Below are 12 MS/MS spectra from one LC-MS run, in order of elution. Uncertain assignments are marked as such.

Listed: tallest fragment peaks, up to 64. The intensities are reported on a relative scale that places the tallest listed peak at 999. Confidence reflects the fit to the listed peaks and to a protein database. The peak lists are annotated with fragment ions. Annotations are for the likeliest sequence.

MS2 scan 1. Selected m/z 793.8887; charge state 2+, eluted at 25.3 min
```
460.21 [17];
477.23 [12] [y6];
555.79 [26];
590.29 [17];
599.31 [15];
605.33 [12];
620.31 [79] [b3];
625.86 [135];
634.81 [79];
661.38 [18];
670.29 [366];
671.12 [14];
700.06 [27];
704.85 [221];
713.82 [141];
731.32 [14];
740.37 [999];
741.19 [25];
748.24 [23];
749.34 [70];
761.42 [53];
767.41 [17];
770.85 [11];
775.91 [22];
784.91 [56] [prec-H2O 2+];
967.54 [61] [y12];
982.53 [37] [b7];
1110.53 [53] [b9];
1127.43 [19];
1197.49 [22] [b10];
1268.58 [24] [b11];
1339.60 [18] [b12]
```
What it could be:
#1 [TMT6plex]-TEC[Carbamidomethyl]PPPAGASAASAA: high, 90%
Mods: a TMT 6/10/11-plex tag on the N-terminus and carbamidomethylation on C3 | Precursor mass error: +1.2 ppm | Source protein: Glucose-induced degradation protein 4 homolog (GID4, Q8IVV7) | Order not shown by the fragments: T1-C3, P4-A7, G8-A9, S13-A15

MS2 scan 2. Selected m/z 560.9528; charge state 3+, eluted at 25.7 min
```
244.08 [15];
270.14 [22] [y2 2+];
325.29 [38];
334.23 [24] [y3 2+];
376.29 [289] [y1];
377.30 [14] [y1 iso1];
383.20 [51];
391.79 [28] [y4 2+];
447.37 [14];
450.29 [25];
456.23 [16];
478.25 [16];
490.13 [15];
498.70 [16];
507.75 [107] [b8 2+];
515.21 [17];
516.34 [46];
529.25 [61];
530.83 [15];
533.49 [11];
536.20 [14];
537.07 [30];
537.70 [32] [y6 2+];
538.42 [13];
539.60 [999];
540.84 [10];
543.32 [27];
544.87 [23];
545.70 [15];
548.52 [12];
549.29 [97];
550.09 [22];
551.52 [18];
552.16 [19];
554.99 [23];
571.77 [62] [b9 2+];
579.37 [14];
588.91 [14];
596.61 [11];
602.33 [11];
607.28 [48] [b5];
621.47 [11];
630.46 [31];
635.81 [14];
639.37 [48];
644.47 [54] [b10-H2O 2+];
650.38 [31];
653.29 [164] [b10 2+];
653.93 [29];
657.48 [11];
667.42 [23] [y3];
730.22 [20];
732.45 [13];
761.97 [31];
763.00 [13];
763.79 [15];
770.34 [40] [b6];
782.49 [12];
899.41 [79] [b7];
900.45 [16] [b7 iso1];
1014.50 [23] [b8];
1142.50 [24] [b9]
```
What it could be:
#1 INHLEYEDQYK[TMT6plex]: very high, 99%
Mods: a TMT 6/10/11-plex tag on K11 | Precursor mass error: +0.5 ppm | Source protein: Double-strand-break repair protein rad21 homolog (RAD21, O60216) | Order not shown by the fragments: I1-E5

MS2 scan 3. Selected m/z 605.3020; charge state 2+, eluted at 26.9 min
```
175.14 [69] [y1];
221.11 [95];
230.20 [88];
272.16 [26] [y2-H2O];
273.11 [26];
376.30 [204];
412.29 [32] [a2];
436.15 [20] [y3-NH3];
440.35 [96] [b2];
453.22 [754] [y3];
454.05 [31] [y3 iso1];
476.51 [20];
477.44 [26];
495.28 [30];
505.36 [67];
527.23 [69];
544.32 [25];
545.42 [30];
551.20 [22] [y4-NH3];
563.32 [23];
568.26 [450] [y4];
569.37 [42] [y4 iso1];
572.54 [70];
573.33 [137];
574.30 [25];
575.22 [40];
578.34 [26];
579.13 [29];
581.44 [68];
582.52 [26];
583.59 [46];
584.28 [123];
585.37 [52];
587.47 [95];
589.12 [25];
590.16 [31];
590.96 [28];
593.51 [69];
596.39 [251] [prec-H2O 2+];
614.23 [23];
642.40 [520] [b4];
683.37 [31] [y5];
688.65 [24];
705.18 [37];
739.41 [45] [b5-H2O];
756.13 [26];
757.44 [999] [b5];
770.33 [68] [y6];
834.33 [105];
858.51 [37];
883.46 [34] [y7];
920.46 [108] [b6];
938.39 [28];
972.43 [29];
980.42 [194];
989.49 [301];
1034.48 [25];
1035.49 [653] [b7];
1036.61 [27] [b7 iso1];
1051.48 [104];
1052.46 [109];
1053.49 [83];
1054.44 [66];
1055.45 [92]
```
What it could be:
#1 [TMT6plex]-PLSDDYDR: very high, 99%
Mods: a TMT 6/10/11-plex tag on the N-terminus | Precursor mass error: +1.5 ppm | Source protein: Probable ATP-dependent RNA helicase DDX60 (DDX60, Q8IY21) | Order not shown by the fragments: none

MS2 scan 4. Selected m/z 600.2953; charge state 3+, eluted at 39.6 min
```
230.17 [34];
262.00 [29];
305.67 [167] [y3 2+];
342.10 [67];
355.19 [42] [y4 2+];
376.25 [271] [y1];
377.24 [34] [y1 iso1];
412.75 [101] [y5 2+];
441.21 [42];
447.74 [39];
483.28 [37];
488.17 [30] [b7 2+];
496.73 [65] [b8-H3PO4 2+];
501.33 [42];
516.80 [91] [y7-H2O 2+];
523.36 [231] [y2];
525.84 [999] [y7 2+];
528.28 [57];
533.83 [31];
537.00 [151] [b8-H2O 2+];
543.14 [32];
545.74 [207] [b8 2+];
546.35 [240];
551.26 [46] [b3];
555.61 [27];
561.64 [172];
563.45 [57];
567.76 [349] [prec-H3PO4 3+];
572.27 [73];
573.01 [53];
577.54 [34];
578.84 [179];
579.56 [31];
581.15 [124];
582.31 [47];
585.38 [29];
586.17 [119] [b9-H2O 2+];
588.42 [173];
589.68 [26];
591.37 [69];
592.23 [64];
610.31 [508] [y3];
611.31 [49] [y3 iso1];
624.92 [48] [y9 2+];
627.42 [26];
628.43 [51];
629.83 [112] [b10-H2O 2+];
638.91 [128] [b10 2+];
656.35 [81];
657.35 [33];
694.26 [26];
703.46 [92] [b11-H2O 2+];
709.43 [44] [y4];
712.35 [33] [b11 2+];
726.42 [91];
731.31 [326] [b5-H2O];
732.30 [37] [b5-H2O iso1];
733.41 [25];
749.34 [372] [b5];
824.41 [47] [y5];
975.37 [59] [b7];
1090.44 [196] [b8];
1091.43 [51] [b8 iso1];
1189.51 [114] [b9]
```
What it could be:
#1 [TMT6plex]-GPS[Phospho]PTPEDVSM[Oxidation]K[TMT6plex]: high, 95%
Mods: a TMT 6/10/11-plex tag on the N-terminus, phosphorylation on S3, oxidation on M11 and a TMT 6/10/11-plex tag on K12 | Precursor mass error: +0.8 ppm | Source protein: G2/mitotic-specific cyclin-B2 (CCNB2, O95067) | Order not shown by the fragments: G1-S3, P4-T5, P6-E7

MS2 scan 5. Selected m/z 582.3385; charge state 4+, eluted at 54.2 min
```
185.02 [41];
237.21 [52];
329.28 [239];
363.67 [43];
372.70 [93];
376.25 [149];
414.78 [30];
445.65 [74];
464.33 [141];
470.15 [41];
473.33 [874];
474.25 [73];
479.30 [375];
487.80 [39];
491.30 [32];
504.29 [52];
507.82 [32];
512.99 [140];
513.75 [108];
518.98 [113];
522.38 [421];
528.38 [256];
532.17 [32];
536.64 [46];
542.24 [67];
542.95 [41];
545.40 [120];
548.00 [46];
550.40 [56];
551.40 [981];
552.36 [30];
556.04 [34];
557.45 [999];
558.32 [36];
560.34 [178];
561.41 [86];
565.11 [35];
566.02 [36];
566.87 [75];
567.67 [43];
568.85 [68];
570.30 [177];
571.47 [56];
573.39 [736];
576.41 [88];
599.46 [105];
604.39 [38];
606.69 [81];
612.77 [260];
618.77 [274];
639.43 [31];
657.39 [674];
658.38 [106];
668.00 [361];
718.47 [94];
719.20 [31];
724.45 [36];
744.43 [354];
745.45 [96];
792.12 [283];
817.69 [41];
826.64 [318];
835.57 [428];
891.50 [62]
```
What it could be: unknown

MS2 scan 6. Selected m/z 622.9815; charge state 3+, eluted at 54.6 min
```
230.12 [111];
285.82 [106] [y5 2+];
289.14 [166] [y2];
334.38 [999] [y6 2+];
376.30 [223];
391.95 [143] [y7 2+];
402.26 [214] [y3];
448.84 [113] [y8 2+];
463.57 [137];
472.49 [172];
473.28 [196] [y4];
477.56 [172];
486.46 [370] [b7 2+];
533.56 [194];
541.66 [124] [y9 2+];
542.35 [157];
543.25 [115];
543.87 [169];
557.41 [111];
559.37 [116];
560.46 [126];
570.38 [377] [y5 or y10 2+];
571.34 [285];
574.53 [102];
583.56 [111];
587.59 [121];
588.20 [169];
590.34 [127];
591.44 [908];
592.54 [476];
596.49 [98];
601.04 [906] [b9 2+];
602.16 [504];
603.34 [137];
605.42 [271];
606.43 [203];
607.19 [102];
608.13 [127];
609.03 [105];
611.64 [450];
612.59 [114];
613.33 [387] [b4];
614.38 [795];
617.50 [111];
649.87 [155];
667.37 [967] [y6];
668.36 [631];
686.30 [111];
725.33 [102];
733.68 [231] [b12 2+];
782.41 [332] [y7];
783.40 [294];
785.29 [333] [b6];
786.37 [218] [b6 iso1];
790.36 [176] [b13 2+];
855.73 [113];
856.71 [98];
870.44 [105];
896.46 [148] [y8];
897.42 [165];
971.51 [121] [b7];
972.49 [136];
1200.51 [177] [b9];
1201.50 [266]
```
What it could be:
#1 [TMT6plex]-TGPQN[Deamidated]GWNDPPALNR: high, 90%
#2 [TMT6plex]-TGPQ[Deamidated]NGWNDPPALNR: very low, 5%
Mods: a TMT 6/10/11-plex tag on the N-terminus and deamidation on N5 | Precursor mass error: +0.2 ppm | Source protein: Protein transport protein Sec31A (SEC31A, O94979) | Order not shown by the fragments: T1-Q4, N5-G6, N14-R15

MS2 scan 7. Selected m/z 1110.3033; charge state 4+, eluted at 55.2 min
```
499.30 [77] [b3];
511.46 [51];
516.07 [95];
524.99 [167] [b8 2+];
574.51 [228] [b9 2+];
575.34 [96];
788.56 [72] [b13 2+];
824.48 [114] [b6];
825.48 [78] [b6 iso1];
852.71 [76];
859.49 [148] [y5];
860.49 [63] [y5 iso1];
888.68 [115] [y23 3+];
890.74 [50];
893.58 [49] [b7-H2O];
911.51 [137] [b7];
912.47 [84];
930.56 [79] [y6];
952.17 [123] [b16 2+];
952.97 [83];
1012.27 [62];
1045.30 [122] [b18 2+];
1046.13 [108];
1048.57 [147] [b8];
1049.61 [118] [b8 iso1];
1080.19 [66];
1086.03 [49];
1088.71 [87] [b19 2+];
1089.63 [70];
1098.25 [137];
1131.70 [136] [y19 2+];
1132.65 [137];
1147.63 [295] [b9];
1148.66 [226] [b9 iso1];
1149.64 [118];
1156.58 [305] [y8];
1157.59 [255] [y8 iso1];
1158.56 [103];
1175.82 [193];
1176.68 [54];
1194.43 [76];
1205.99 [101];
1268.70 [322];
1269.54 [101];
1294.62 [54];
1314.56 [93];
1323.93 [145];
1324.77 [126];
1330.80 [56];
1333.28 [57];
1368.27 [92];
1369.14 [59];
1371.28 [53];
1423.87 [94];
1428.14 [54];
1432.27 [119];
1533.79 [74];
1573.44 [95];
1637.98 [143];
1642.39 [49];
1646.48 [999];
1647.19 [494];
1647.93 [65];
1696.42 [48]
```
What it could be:
#1 [TMT6plex]-VVAPVESHVPESN[Deamidated]QAQGESPAANEGTTVQHPEAPQEEK[TMT6plex] isolated at M+1: moderate, 65%
#2 [TMT6plex]-VVAPVESHVPESNQAQ[Deamidated]GESPAANEGTTVQHPEAPQEEK[TMT6plex] isolated at M+1: very low, 10%
#3 [TMT6plex]-VVAPVESHVPESNQ[Deamidated]AQGESPAANEGTTVQHPEAPQEEK[TMT6plex] isolated at M+1: very low, 10%
Source protein: Msx2-interacting protein (SPEN, Q96T58)

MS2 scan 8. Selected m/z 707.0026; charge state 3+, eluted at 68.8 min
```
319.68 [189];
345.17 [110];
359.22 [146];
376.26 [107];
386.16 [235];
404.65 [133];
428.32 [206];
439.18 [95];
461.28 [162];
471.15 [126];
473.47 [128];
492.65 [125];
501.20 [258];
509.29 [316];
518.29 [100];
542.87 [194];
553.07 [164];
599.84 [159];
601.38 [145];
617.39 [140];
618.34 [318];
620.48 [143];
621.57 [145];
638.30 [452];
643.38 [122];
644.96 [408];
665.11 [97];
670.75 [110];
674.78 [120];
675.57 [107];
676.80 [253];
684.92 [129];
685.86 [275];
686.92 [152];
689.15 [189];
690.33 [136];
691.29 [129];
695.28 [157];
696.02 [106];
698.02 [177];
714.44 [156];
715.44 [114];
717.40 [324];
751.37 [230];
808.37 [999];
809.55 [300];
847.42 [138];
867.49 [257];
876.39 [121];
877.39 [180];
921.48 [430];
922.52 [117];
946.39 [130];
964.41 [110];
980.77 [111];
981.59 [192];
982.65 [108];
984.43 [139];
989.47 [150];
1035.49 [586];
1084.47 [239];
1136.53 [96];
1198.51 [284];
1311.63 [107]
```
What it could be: unidentified

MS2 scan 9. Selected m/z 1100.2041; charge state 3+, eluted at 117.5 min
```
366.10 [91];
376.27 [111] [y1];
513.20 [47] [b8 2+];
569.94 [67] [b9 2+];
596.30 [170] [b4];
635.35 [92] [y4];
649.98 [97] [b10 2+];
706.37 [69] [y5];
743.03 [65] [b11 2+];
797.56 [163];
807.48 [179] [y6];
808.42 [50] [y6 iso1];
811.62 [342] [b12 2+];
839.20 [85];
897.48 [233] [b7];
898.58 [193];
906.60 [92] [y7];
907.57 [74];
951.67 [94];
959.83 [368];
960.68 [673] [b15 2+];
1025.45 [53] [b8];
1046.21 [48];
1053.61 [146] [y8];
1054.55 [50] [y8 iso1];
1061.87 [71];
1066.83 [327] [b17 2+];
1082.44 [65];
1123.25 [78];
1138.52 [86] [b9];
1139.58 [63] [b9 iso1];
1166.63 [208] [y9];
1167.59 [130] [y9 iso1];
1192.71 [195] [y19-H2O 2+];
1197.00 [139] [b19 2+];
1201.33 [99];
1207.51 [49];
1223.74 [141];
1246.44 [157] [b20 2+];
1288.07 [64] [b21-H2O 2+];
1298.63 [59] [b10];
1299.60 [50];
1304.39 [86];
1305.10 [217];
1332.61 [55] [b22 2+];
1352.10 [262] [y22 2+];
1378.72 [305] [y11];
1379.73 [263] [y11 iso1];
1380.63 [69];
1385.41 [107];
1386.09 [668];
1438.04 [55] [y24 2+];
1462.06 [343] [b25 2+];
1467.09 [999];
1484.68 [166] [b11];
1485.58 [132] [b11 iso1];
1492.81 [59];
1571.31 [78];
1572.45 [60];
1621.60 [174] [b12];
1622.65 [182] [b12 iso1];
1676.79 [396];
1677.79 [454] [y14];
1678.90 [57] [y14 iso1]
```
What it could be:
#1 [TMT6plex]-GHGDSVDQLC[Carbamidomethyl]WHPSN[Deamidated]PDLFVTASGDK[TMT6plex]: moderate, 75%

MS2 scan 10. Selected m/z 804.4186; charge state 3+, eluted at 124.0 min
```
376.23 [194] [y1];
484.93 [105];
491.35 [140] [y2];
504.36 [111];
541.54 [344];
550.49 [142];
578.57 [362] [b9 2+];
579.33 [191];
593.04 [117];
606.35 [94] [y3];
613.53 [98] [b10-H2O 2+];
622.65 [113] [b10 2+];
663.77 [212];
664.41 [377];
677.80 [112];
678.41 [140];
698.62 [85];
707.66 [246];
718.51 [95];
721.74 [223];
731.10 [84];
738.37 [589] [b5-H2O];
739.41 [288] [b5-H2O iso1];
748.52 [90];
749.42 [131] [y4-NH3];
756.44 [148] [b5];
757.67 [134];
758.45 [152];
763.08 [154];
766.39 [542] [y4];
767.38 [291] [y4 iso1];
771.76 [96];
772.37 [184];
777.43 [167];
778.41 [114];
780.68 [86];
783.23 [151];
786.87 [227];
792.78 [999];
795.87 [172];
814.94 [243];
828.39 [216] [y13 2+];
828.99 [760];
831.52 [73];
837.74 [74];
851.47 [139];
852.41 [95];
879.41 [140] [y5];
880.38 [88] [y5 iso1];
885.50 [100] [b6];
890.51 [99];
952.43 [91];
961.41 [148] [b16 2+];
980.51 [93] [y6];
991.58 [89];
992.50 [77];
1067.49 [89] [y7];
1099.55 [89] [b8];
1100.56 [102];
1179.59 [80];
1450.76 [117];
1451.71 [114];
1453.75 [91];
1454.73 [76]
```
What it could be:
#1 [TMT6plex]-NLEAVETLGSTSTIC[Carbamidomethyl]S[Formyl]DK[TMT6plex]: moderate, 70%
#2 [TMT6plex]-NLEAVETLGSTS[Formyl]TIC[Carbamidomethyl]SDK[TMT6plex]: very low, 10%
#3 [TMT6plex]-NLEAVETLGSTST[Formyl]IC[Carbamidomethyl]SDK[TMT6plex]: very low, 5%

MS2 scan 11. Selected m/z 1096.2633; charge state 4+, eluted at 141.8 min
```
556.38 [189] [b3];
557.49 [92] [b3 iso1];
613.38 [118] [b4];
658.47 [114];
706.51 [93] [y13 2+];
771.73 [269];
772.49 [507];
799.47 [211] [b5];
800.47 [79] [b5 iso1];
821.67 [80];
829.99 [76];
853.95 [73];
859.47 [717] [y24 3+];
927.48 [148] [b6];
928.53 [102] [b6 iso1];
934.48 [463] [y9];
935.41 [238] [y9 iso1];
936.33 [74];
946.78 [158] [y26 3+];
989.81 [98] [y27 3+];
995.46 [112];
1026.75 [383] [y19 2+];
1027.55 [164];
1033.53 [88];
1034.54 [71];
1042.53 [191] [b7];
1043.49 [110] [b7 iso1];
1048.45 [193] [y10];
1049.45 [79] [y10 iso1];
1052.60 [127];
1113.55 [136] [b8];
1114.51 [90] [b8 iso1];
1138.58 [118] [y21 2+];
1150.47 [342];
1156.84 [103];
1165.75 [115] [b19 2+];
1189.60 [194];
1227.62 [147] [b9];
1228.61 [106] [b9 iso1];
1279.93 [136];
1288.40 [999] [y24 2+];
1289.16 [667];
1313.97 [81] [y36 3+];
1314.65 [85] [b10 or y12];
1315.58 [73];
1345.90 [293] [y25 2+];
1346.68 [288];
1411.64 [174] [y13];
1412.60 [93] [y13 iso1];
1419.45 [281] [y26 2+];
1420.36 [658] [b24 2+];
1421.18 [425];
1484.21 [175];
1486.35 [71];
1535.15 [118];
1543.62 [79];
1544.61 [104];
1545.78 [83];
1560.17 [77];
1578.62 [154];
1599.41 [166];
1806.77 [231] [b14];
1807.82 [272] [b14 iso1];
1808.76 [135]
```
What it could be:
#1 [TMT6plex]-NVLGWQDANSTEFDPTTSHPVVVDMPEHNPGQMGGTMR isolated at M+1: moderate, 65%
#2 [TMT6plex]-NVLGWQDANSTEFDPTTSHPVVVDMPEHN[Deamidated]PGQMGGTMR: very low, 10%

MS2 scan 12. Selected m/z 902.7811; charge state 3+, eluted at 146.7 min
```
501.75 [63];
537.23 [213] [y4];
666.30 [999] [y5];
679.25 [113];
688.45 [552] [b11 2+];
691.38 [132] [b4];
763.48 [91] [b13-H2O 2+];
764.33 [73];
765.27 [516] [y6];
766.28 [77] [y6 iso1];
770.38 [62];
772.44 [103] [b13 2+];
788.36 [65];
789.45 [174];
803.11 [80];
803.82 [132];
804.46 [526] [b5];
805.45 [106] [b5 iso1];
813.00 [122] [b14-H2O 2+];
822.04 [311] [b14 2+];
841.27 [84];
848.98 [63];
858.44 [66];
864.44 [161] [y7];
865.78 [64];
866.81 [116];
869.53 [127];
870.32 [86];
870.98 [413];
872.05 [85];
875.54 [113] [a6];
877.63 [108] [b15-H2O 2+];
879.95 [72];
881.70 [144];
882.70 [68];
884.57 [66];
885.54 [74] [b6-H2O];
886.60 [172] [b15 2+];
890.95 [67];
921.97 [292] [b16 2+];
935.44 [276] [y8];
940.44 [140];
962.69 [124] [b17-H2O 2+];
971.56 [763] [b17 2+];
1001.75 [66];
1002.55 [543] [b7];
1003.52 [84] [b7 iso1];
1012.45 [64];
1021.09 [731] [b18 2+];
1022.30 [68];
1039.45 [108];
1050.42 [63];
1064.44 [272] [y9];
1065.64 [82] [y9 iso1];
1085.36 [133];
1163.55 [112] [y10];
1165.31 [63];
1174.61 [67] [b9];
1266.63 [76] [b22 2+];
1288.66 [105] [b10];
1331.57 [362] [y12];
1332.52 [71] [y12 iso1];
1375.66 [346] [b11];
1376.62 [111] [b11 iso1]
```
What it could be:
#1 [TMT6plex]-C[Carbamidomethyl]STLLVVGDNSPAVEAVVEC[Carbamidomethyl]N[Deamidated]SR: high, 95%
Mods: a TMT 6/10/11-plex tag on the N-terminus, carbamidomethylation on C1, carbamidomethylation on C20 and deamidation on N21 | Precursor mass error: +0.4 ppm | Source protein: Protein NDRG3 (NDRG3, Q9UGV2) | Order not shown by the fragments: C1-L4, G8-D9, P12-A13, C20-S22

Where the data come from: The sample under study is from Homo sapiens. Recorded for this sample: run type: fraction series; strain: Jurkat; material: cells; health: T-cell acute lymphoblastic leukemia cell line; time: 4 hours; tmt channels: vehicle (DMSO) x3, ALV1 1 µM, ALV2 1 µM; fraction: 4. The peptides result from digestion with trypsin. For these measurements the instrument was Orbitrap Fusion Lumos and fragmentation was done by CID. Fragments were measured at unit resolution, so match them within 0.5 m/z.